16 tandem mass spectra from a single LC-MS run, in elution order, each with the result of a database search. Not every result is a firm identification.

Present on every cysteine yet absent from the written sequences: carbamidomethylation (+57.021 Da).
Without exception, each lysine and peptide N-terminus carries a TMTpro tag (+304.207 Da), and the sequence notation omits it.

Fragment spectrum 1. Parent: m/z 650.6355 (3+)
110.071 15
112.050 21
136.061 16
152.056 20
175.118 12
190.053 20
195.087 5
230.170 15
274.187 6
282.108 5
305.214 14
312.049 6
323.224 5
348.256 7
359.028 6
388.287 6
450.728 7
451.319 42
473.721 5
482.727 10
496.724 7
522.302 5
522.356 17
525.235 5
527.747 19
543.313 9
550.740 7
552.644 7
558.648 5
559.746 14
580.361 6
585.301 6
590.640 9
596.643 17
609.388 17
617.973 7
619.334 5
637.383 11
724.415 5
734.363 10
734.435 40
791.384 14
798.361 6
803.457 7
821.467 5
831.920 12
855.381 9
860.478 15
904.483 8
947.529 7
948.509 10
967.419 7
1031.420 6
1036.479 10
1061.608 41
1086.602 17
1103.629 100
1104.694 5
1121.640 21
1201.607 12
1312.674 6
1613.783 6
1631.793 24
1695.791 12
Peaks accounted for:
- 451.319: y1+
- 580.361: y2+
- 637.383: y3+
- 734.435: y4+
- 821.467: y5+
- 803.457: y5-H2O+
- 860.478: y6-H2O+
- 585.301: y9-H2O++
- 559.746: b9-H3PO4++
- 617.973: parent-H3PO4+++
- 110.071: imm. H
- 305.214: tag ion
First choice: GSM(+15.99)S(+79.97)N(+0.98)GHGSPGEK
Probability: 0.50
Not ruled out: another sequence or form (confidence 0.50)

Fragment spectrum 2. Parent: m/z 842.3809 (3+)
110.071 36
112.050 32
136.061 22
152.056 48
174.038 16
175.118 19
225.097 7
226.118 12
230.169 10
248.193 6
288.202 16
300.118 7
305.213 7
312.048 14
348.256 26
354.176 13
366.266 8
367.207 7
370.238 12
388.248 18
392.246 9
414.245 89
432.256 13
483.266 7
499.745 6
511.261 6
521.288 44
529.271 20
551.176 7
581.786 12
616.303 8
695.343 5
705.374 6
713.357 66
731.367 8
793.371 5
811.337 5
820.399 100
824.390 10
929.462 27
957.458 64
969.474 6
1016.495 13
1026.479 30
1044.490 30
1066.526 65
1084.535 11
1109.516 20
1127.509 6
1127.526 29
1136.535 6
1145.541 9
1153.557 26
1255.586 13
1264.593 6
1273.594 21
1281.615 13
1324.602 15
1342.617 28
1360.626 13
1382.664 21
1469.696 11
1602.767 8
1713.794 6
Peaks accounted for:
- 175.118: y1+
- 288.202: y2+
- 432.256: y4+
- 811.337: y7+
- 392.246: b1+
- 521.288: b2+
- 705.374: b4+
- 820.399: b5+
- 957.458: b6+
- 1044.490: b7+
- 1145.541: b8+
- 1273.594: b9+
- 1360.626: b10+
- 793.371: b12++
- 1713.794: b13+
- 414.245: y4-H2O+
- 529.271: y5-H2O+
- 616.303: y6-H3PO4+
- 713.357: y7-H3PO4+
- 969.474: y9-H3PO4+
- 1066.526: y10-H3PO4+
- 1153.557: y11-H3PO4+
- 1281.615: y12-H3PO4+
- 1382.664: y13-H3PO4+
- 1469.696: y14-H3PO4+
- 1026.479: b7-H2O+
- 1127.526: b8-H2O+
- 1255.586: b9-H2O+
- 1342.617: b10-H2O+
- 929.462: a6+
- 1016.495: a7+
- 225.097: int(HS)
- 226.118: int(PQ)
- 300.118: int(PSD)
- 354.176: int(PQQ)
- 110.071: imm. H
- 305.213: tag ion
First choice: SEPSDHSTQSPQQPS(+79.97)N(+0.98)GSLR isolated at M+1
Probability: 0.90
Organism: Mus musculus

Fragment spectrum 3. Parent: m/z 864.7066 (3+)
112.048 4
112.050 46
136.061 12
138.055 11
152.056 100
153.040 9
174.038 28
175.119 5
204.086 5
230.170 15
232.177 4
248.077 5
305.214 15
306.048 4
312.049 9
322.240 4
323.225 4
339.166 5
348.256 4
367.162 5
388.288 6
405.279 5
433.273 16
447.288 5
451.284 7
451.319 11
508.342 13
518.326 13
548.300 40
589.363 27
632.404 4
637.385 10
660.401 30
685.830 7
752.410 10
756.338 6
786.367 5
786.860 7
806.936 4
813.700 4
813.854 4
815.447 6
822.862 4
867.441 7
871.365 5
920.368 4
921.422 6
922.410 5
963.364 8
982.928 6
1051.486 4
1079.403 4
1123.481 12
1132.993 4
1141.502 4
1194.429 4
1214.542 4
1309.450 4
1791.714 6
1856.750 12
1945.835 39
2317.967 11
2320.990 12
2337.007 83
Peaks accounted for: none made
First choice: unidentified

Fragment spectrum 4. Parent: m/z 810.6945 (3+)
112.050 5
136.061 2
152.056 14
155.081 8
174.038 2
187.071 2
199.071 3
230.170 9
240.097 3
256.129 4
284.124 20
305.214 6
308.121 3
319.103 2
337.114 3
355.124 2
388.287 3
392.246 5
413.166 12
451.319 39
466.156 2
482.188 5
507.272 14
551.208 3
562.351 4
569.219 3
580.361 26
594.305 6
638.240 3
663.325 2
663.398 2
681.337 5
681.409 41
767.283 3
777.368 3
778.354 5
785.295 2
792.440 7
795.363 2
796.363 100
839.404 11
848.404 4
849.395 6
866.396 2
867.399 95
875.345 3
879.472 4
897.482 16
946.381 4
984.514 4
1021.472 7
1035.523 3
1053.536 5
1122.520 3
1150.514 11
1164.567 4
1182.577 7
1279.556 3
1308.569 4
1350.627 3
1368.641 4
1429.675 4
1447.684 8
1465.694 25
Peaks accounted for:
- 451.319: y1+
- 580.361: y2+
- 681.409: y3+
- 897.482: y5+
- 984.514: y6+
- 392.246: b1+
- 507.272: b2+
- 562.351: y2-H2O+
- 663.398: y3-H2O+
- 792.440: y4-H2O+
- 879.472: y5-H2O+
- 1053.536: y7-H2O+
- 1182.577: y8-H2O+
- 1368.641: y10-H2O+
- 1465.694: y11-H2O+
- 663.325: b4-H3PO4+
- 778.354: b5-H3PO4+
- 849.395: b6-H3PO4+
- 284.124: int(DAP)
- 413.166: int(PGEE)
- 305.214: tag ion
First choice: SN(+0.98)S(+79.97)SDAPGEESSSETEK
Probability: 0.90
Organism: Mus musculus

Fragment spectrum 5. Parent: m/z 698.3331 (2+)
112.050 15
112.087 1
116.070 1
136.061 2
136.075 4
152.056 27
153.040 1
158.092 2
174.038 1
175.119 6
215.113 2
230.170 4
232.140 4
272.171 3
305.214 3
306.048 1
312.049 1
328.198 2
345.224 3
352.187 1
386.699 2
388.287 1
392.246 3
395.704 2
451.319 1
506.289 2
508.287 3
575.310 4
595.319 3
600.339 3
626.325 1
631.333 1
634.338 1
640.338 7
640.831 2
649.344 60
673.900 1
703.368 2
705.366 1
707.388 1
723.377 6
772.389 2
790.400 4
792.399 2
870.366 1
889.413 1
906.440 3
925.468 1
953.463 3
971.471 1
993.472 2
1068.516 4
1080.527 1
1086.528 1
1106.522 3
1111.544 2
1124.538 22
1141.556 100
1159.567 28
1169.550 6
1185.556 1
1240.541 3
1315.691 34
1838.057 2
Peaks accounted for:
- 175.119: y1+
- 232.140: y2+
- 345.224: y3+
- 508.287: y4+
- 595.319: y5+
- 723.377: y6+
- 392.246: b1+
- 506.289: b2+
- 158.092: y1-NH3+
- 215.113: y2-NH3+
- 328.198: y3-NH3+
- 705.366: y6-H2O+
- 792.399: y7-H3PO4+
- 906.440: y8-H3PO4+
- 575.310: b3-H3PO4+
- 703.368: b4-H3PO4+
- 790.400: b5-H3PO4+
- 870.366: b5-H2O+
- 953.463: b6-H3PO4+
- 649.344: parent-H3PO4++
- 112.087: imm. R-NH3
- 136.075: imm. Y
- 305.214: tag ion
First choice: SNS(+79.97)QSYIGR
Probability: 0.99
Organism: Mus musculus

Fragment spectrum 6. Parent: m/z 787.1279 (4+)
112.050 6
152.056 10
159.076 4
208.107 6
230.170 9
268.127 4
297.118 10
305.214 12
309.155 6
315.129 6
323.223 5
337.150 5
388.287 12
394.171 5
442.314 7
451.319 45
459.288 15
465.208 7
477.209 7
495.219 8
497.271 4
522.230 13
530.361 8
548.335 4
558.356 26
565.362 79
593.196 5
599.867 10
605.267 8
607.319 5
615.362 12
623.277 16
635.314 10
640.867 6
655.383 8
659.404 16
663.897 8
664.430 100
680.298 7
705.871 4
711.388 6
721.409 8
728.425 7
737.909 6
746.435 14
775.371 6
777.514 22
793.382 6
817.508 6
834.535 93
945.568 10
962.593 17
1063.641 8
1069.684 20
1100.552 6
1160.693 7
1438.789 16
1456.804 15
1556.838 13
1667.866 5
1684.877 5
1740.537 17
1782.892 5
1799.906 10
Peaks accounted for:
- 451.319: y1+
- 442.314: y2++
- 1069.684: y4+
- 599.867: y5++
- 663.897: y6++
- 721.409: y7++
- 1556.838: y8+
- 459.288: b2+
- 558.356: b3+
- 659.404: b4+
- 746.435: b5+
- 655.383: y6-NH3++
- 1667.866: y9-H2O+
- 1782.892: y10-H2O+
- 728.425: b5-H2O+
- 530.361: a3+
- 297.118: int(QEG-H2O)
- 315.129: int(QEG)
- 305.214: tag ion
First choice: PGVTSTS(+79.97)DSEDEDDQEGEKK
Probability: 0.50
Not ruled out: PGVTSTSDS(+79.97)EDEDDQEGEKK (confidence 0.30); PGVTST(+79.97)SDSEDEDDQEGEKK (confidence 0.15)
Same sequence; the site is what is uncertain.
Organism: Mus musculus

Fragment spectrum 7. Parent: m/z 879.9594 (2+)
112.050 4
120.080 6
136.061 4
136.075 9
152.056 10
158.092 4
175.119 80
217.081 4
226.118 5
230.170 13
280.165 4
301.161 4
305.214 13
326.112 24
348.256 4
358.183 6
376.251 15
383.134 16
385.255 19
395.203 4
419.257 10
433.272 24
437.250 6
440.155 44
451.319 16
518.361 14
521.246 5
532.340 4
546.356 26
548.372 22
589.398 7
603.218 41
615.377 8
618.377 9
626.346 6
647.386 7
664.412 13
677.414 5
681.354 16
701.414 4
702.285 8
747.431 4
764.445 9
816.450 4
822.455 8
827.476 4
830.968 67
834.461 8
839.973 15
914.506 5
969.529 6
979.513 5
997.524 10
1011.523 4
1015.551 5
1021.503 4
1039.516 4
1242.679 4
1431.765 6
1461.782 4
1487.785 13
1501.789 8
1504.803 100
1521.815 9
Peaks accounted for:
- 175.119: y1+
- 385.255: y3+
- 419.257: b1+
- 532.340: b2+
- 747.431: b4+
- 834.461: b5+
- 997.524: b6+
- 158.092: y1-NH3+
- 664.412: y6-H3PO4+
- 827.476: y7-H3PO4+
- 914.506: y8-H3PO4+
- 1015.551: y9-H3PO4+
- 1242.679: y11-H3PO4+
- 816.450: b5-H2O+
- 979.513: b6-H2O+
- 969.529: a6+
- 830.968: parent-H3PO4++
- 136.075: imm. Y
- 305.214: tag ion
First choice: NLNTSYPLS(+79.97)PLR
Probability: 0.99
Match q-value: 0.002; Organism: Mus musculus

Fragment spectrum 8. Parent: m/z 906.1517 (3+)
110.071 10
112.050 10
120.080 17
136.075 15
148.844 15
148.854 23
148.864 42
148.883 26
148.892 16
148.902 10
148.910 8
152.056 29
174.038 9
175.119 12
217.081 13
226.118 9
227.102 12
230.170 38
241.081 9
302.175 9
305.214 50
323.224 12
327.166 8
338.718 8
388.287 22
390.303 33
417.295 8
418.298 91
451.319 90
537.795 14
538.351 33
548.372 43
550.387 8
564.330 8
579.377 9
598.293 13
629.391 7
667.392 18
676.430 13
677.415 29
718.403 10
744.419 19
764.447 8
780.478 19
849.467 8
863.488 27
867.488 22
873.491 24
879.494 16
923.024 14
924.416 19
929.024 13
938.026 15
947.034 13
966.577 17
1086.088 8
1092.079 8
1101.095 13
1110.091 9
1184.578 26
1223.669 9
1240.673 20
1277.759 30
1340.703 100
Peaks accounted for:
- 451.319: y1+
- 538.351: y2+
- 667.392: y3+
- 780.478: y4+
- 966.577: y6+
- 1277.759: y9+
- 418.298: b1+
- 629.391: b3+
- 744.419: b4+
- 938.026: y15-H3PO4++
- 1101.095: y18-H3PO4++
- 390.303: a1+
- 873.491: parent-H3PO4+++
- 305.214: tag ion
First choice: LPNN(+0.98)S(+79.97)SRPSTPTISVLESK
Probability: 0.85
Not ruled out: another sequence or form (confidence 0.15)
Organism: Mus musculus

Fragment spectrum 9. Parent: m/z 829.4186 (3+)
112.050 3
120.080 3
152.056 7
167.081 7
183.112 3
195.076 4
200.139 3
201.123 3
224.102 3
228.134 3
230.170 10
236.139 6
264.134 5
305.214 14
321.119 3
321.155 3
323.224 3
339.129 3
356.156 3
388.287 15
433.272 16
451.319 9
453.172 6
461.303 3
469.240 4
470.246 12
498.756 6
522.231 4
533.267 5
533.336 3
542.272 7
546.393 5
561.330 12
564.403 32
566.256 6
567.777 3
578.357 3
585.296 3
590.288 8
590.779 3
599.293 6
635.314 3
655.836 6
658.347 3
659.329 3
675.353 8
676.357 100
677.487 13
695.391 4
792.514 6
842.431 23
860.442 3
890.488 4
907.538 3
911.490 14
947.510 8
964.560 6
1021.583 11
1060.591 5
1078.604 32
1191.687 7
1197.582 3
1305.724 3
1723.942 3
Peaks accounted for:
- 564.403: y2+
- 677.487: y3+
- 792.514: y4+
- 907.538: y5+
- 964.560: y6+
- 1021.583: y7+
- 1078.604: y8+
- 1191.687: y9+
- 1305.724: y10+
- 433.272: b1+
- 561.330: b2+
- 676.357: b3+
- 546.393: y2-H2O+
- 1060.591: y8-H2O+
- 658.347: b3-H2O+
- 659.329: b3-NH3+
- 842.431: b5-H3PO4+
- 1197.582: b9-H3PO4+
- 533.336: a2+
- 200.139: int(NL-CO)
- 228.134: int(NL)
- 356.156: int(PGSN)
- 469.240: int(PGSNL)
- 305.214: tag ion
First choice: QQDPS(+79.97)PGSNLGGGDDLKL
Probability: 0.95
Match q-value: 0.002; Organism: Mus musculus

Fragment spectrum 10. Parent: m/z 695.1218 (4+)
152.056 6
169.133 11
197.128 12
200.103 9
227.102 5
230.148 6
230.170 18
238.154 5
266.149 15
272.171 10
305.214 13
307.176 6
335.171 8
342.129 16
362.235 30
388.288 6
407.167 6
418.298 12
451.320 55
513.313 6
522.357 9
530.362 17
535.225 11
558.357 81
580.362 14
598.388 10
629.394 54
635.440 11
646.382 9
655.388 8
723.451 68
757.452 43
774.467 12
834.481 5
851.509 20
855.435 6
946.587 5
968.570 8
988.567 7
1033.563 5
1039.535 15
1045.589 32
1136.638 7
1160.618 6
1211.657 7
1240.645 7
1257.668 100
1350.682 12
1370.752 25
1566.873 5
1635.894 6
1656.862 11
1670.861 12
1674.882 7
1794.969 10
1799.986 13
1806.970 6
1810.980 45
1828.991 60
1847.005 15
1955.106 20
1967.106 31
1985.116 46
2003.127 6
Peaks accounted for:
- 272.171: y2+
- 513.313: y4+
- 723.451: y6+
- 851.509: y7+
- 988.567: y8+
- 1045.589: y9+
- 1160.618: y10+
- 1257.668: y11+
- 1370.752: y12+
- 1566.873: y14+
- 362.235: b1+
- 558.357: b3+
- 629.394: b4+
- 757.452: b5+
- 834.481: y7-NH3+
- 1240.645: y11-NH3+
- 1635.894: y15-H2O+
- 1828.991: b16-H3PO4+
- 530.362: a3+
- 169.133: int(PV-CO)
- 197.128: int(PV)
- 200.103: int(AQ)
- 407.167: int(PN(+0.98)GH)
- 535.225: int(PN(+0.98)GHQ)
- 305.214: tag ion
First choice: GPVAQLS(+79.97)SSPVLPN(+0.98)GHQPLLQPR
Probability: 0.90
Organism: Mus musculus

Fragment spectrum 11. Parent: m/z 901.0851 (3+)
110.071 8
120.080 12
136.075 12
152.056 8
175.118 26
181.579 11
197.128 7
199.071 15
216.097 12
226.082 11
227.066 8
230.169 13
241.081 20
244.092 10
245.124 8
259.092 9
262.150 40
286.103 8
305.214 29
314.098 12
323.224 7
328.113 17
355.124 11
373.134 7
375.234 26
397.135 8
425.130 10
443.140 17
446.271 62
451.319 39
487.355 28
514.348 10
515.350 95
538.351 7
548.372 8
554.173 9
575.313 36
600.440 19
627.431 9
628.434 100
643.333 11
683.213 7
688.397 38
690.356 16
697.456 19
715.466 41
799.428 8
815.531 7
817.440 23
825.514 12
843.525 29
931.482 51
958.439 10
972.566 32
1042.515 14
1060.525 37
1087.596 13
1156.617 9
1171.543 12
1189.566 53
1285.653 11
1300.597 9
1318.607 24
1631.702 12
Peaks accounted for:
- 175.118: y1+
- 262.150: y2+
- 375.234: y3+
- 446.271: y4+
- 575.313: y5+
- 688.397: y6+
- 817.440: y7+
- 931.482: y8+
- 1060.525: y9+
- 1189.566: y10+
- 1318.607: y11+
- 515.350: b2+
- 628.434: b3+
- 715.466: b4+
- 843.525: b5+
- 972.566: b6+
- 1087.596: b7+
- 245.124: y2-NH3+
- 799.428: y7-H2O+
- 1042.515: y9-H2O+
- 1300.597: y11-H2O+
- 1631.702: y14-H3PO4+
- 697.456: b4-H2O+
- 825.514: b5-H2O+
- 1156.617: b8-H3PO4+
- 1285.653: b9-H3PO4+
- 487.355: a2+
- 600.440: a3+
- 815.531: a5+
- 216.097: int(SQ)
- 226.082: int(EN-H2O)
- 241.081: int(EE-H2O)
- 244.092: int(EN)
- 259.092: int(EE)
- 355.124: int(QED-H2O)
- 373.134: int(QED)
- 305.214: tag ion
First choice: PLLSQEDS(+79.97)EEEENELEALSR
Probability: 0.99
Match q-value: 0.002; Organism: Mus musculus

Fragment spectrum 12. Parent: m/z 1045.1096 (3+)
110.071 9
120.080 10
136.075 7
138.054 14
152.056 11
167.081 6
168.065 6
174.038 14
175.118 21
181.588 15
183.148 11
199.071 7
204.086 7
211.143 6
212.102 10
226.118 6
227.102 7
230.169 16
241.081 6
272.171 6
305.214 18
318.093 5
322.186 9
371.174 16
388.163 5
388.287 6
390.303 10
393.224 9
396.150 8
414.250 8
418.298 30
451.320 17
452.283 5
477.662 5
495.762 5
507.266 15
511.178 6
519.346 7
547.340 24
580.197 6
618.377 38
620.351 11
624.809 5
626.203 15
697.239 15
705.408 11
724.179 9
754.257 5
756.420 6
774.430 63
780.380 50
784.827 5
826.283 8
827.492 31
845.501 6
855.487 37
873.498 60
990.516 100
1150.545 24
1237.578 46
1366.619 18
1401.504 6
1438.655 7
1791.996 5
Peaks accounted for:
- 175.118: y1+
- 322.186: y2+
- 393.224: y3+
- 507.266: y4+
- 620.351: y5+
- 780.380: y6+
- 990.516: y8+
- 495.762: y8++
- 1150.545: y9+
- 1237.578: y10+
- 1366.619: y11+
- 418.298: b1+
- 547.340: b2+
- 618.377: b3+
- 705.408: b4+
- 774.430: b5-H3PO4+
- 873.498: b6-H3PO4+
- 390.303: a1+
- 519.346: a2+
- 183.148: int(PI-CO)
- 211.143: int(PI)
- 212.102: int(PN)
- 371.174: int(CPI)
- 388.163: int(CLN)
- 724.179: int(PNS(+79.97)DDD)
- 120.080: imm. F
- 305.214: tag ion
First choice: LEASS(+79.97)VPNS(+79.97)DDDAESCPICLNAFR isolated at M+2
Probability: 0.98
Organism: Mus musculus

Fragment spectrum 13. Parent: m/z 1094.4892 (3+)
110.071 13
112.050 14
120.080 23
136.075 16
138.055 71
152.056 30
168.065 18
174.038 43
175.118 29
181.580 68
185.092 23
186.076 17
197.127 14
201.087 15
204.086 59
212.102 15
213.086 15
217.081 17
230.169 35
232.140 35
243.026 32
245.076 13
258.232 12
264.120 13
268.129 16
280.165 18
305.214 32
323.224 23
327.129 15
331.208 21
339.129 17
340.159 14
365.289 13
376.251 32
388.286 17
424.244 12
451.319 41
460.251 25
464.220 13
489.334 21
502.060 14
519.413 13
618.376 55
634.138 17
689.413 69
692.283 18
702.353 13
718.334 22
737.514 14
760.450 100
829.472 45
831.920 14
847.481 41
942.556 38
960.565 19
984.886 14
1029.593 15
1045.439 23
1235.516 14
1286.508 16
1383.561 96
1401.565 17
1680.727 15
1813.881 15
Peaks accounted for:
- 175.118: y1+
- 232.140: y2+
- 331.208: y3+
- 460.251: y4+
- 718.334: y6+
- 376.251: b1+
- 489.334: b2+
- 618.376: b3+
- 689.413: b4+
- 760.450: b5+
- 847.481: b6+
- 960.565: b7+
- 1045.439: y9-H3PO4+
- 1401.565: y13-H3PO4+
- 829.472: b6-H2O+
- 942.556: b7-H2O+
- 1029.593: b8-H3PO4+
- 305.214: tag ion
First choice: ALEAASLS(+79.97)QQTPSLPGSDS(+79.97)EEEEEVGR isolated at M+1
Probability: 0.50
Not ruled out: ALEAASLSQQT(+79.97)PSLPGSDS(+79.97)EEEEEVGR isolated at M+1 (confidence 0.30); ALEAASLSQQTPS(+79.97)LPGSDS(+79.97)EEEEEVGR isolated at M+1 (confidence 0.05)
Same sequence; the site is what is uncertain.
Organism: Mus musculus

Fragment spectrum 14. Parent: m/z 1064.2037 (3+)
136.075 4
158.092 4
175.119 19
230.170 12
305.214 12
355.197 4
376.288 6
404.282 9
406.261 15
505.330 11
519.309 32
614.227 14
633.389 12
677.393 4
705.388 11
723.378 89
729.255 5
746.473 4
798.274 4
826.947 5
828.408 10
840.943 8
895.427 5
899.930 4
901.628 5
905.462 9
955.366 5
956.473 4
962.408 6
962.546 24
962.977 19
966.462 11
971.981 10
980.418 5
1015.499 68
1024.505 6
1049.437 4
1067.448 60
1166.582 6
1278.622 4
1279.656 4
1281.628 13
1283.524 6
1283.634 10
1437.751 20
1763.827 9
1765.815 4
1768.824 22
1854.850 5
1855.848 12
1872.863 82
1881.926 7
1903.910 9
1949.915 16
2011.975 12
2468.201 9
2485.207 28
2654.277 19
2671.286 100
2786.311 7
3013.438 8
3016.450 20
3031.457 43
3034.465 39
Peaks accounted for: none made
First choice: no confident match

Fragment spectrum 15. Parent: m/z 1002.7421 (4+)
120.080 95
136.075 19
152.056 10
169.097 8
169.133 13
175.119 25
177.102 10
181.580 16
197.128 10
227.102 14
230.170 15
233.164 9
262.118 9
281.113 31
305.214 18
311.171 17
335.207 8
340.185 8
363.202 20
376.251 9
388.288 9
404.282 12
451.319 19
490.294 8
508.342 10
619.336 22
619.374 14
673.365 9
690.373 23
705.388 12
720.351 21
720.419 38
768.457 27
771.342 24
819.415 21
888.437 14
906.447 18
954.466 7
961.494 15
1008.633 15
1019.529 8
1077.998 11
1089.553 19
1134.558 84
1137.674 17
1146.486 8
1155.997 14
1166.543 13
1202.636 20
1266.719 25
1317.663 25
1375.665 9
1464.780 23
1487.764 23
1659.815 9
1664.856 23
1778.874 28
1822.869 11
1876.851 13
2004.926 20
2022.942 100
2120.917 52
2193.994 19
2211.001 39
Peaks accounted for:
- 175.119: y1+
- 720.351: y6+
- 961.494: y8+
- 1089.553: y9+
- 1202.636: y10+
- 1317.663: y11+
- 1487.764: y13+
- 1659.815: y15+
- 490.294: b2+
- 619.336: b3+
- 690.373: b4+
- 819.415: b5+
- 906.447: b6+
- 1019.529: b7+
- 1134.558: b8+
- 888.437: b6-H2O+
- 311.171: int(PVN)
- 136.075: imm. Y
- 305.214: tag ion
First choice: GQEAESLDPPSVPVNPALY(+79.97)GN(+0.98)GLDLQQLSTIEDR
Probability: 0.90
Organism: Mus musculus

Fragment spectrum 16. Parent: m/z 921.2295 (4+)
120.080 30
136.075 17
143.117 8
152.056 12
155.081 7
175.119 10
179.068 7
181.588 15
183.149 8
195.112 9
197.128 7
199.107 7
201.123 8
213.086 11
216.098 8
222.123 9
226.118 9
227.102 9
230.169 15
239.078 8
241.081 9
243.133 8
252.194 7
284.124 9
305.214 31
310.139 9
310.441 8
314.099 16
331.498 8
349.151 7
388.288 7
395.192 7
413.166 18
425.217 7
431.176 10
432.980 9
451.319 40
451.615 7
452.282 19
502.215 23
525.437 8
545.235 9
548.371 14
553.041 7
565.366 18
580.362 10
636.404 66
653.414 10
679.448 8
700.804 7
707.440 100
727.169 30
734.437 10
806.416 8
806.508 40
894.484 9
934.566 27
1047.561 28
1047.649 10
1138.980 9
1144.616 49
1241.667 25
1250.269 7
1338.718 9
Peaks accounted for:
- 451.319: y1+
- 580.362: y2+
- 734.437: y4+
- 1047.561: y7+
- 1144.616: y8+
- 1241.667: y9+
- 1338.718: y10+
- 452.282: b1+
- 565.366: b2+
- 636.404: b3+
- 707.440: b4+
- 806.508: b5+
- 934.566: b6+
- 1047.649: b7+
- 679.448: a4+
- 155.081: int(GP)
- 195.112: int(PP)
- 199.107: int(PE-CO)
- 213.086: int(PD)
- 227.102: int(PE)
- 284.124: int(PEG)
- 310.139: int(PPD)
- 545.235: int(PEGFN)
- 120.080: imm. F
- 305.214: tag ion
First choice: FLAAVQLPEGFNLLCST(+79.97)PPPPPDTGPEK isolated at M+1
Probability: 0.65
Not ruled out: FLAAVQLPEGFNLLCS(+79.97)TPPPPPDTGPEK isolated at M+1 (confidence 0.30)
Same sequence; the site is what is uncertain.
Organism: Mus musculus

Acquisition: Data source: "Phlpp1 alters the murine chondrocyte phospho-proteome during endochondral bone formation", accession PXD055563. The biological material was derived from Mus musculus. Conditions of this sample: material: chondrocytes; extract: phosphopeptide enriched (Fe-NTA); fraction: 01. Peptides were generated by digestion with trypsin. The measurements were made on Orbitrap Fusion Lumos.